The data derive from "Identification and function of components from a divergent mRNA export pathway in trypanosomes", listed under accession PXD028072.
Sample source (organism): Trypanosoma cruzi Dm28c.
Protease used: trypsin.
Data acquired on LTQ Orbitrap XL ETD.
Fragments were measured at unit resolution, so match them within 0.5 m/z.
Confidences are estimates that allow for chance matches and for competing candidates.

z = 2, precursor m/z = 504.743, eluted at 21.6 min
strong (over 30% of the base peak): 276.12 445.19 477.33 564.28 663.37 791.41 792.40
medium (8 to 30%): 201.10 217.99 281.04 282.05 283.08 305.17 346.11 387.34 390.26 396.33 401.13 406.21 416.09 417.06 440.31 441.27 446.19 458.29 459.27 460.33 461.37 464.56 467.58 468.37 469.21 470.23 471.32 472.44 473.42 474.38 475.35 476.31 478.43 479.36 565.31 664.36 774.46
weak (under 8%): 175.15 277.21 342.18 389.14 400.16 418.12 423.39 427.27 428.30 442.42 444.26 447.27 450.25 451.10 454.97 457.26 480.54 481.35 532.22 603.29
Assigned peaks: 305.17 -> y3 +SAK | 406.21 -> y4 +T | 477.33 -> y5 +A | 564.28 -> y6 +S | 663.37 -> y7 +V | 791.41 -> y8 +Q | 396.33 -> y8++ | 476.31 -> y9++ +C[Carbamidomethyl] | 346.11 -> b3 +GC[Carbamidomethyl]Q | 445.19 -> b4 +V | 532.22 -> b5 +S | 603.29 -> b6 +A | 201.10 -> y2-NH3 | 389.14 -> y4-NH3 | 459.27 -> y5-H2O | 427.27 -> b4-H2O | 428.30 -> b4-NH3 | 217.99 -> b2 or y2 | 446.19 -> b4 13C | 460.33 -> y5-H2O 13C | 565.31 -> y6 13C | 664.36 -> y7 13C | 792.40 -> y8 13C
Possible peptides:
* GC[Carbamidomethyl]QVSATSAK [firm, 99%]
Molecular formula: C39H69N13O16S
Monoisotopic mass: 1007.4706 Da
Explained intensity: 56%
Bond coverage: 7 of 9
Taxon: Trypanosoma cruzi
Precursor neutral mass: 1007.471 Da